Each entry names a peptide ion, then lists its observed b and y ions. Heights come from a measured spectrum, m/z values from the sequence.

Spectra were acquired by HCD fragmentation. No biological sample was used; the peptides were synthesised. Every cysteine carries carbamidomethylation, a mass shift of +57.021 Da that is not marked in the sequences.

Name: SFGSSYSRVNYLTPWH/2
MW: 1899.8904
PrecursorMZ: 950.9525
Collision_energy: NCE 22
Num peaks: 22
156.077 62 y1
235.108 3 b2
342.156 8 y2
439.209 100 y3
540.257 21 y4
624.786 3 b11^2
653.341 3 y5
731.852 3 b13^2
780.378 6 b14^2
816.404 5 y6
833.902 6 y14^2
930.447 2 y7
971.458 4 b9
1085.501 3 b10
1248.564 5 b11
1272.648 3 y10
1361.648 16 b12
1435.712 5 y11
1462.696 73 b13
1522.744 2 y12
1559.749 2 b14
1745.828 23 b15

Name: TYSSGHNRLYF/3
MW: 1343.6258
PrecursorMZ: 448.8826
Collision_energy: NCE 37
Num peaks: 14
166.086 73 y1
265.118 9 b2
329.150 22 y2
425.222 39 y6^2
452.207 2 b8^2
453.733 12 y7^2
497.249 14 y8^2
540.765 18 y9^2
598.335 18 y4
712.378 100 y5
849.437 23 y6
906.458 40 y7
993.490 22 y8
1080.522 14 y9

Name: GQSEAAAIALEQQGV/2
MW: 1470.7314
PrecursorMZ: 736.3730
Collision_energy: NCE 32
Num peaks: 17
118.086 36 y1
175.108 64 y2
186.087 91 b2
273.119 25 b3
303.166 100 y3
402.162 11 b4
431.225 56 y4
473.199 28 b5
544.236 30 b6
560.267 24 y5
615.273 73 b7
673.352 24 y6
728.357 50 b8
744.389 30 y7
799.394 38 b9
857.473 15 y8
912.479 11 b10

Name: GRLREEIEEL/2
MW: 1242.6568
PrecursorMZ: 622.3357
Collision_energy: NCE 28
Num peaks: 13
132.102 17 y1
214.130 9 b2
261.145 12 y2
306.682 8 b5^2
371.204 37 b6^2
390.187 5 y3
427.746 11 b7^2
483.315 7 b4
492.267 86 b8^2
556.788 100 b9^2
593.825 11 y9^2
612.358 9 b5
1030.542 15 y8

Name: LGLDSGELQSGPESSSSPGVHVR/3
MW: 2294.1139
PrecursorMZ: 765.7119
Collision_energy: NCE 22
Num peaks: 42
171.113 26 b2
175.119 11 y1
206.127 4 y3^2
274.187 7 y2
284.197 27 b3
332.698 51 y6^2
376.214 15 y7^2
399.224 58 b4
411.246 20 y3
419.730 11 y8^2
463.246 8 y9^2
486.256 17 b5
506.762 20 y10^2
510.315 3 y4
543.277 7 b6
567.336 6 y5
619.810 40 y12^2
648.321 42 y13^2
664.389 80 y6
672.320 30 b7
691.837 72 y14^2
751.421 31 y7
755.866 60 y15^2
785.404 26 b8
812.408 56 y16^2
838.453 30 y8
876.929 19 y17^2
905.440 73 y18^2
913.463 27 b9
925.485 19 y9
948.956 80 y19^2
1000.495 12 b10
1006.469 100 y20^2
1011.474 3 b21^2
1012.517 14 y10
1057.516 14 b11
1061.008 3 b22^2
1063.011 19 y21^2
1091.522 44 y22^2
1238.612 4 y12
1283.611 8 b13
1631.740 4 b17

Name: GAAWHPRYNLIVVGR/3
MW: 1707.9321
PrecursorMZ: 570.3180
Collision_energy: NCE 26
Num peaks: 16
129.066 3 b2
175.119 1 y1
200.103 3 b3
331.209 2 y3
386.182 4 b4
430.277 11 y4
523.241 16 b5
527.254 4 b9^2
543.361 5 y5
583.796 8 b10^2
593.856 100 y10^2
640.338 3 b11^2
662.386 62 y11^2
755.425 18 y12^2
770.488 1 y7
790.944 12 y13^2

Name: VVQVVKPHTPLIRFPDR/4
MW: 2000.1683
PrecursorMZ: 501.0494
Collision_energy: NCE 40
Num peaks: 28
175.119 87 y1
199.144 21 b2
267.637 1 y4^2
290.146 1 y2
327.203 17 b3
338.535 1 y8^3
345.688 1 y5^2
387.199 6 y3
402.230 1 y6^2
417.903 5 y10^3
426.271 1 b4
450.254 10 y11^3
458.772 2 y7^2
492.953 6 y12^3
507.298 31 y8^2
525.975 1 y13^3
534.267 6 y4
557.822 17 y9^2
558.998 2 y14^3
601.684 1 y15^3
626.352 16 y10^2
674.878 100 y11^2
738.925 12 y12^2
788.460 14 y13^2
837.994 3 y14^2
856.522 1 b15^2
1013.589 4 y8
1114.637 2 y9

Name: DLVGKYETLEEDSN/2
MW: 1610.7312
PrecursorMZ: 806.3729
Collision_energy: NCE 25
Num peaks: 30
133.061 21 y1
220.093 32 y2
229.118 100 b2
328.187 35 b3
335.120 20 y3
385.208 8 b4
453.732 2 b8^2
464.162 22 y4
510.274 3 b9^2
513.303 10 b5
574.795 15 b10^2
593.205 23 y5
639.317 7 b11^2
676.366 13 b6
696.830 9 b12^2
706.289 8 y6
740.346 24 b13^2
805.409 39 b7
807.337 10 y7
906.457 29 b8
936.379 3 y8
1019.541 56 b9
1099.443 2 y9
1148.583 49 b10
1227.538 3 y10
1277.626 28 b11
1284.559 33 y11
1383.627 7 y12
1392.653 19 b12
1479.685 4 b13

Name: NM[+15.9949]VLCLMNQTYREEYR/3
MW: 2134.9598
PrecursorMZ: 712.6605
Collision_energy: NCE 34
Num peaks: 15
175.119 20 y1
262.086 58 b2
338.182 34 y2
361.154 14 b3
467.225 6 y3
508.743 2 y7^2
572.773 4 y8^2
596.267 3 y4
629.794 4 y9^2
695.314 22 y10^2
751.856 26 y11^2
752.369 17 y5
831.872 83 y12^2
888.414 100 y13^2
937.948 67 y14^2

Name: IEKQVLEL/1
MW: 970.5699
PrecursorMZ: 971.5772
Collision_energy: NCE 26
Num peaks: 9
243.134 7 b2
371.229 13 b3
499.287 40 b4
598.356 100 b5
601.356 13 y5
711.440 92 b6
729.451 25 y6
840.483 91 b7
858.493 6 y7

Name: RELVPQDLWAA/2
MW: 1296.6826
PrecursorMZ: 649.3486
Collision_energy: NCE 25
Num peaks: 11
161.092 10 y2
347.171 11 y3
419.725 12 b7^2
476.267 10 b8^2
498.303 68 b4
569.306 56 b9^2
604.825 22 b10^2
800.394 24 y7
838.442 35 b7
951.526 100 b8
1137.605 27 b9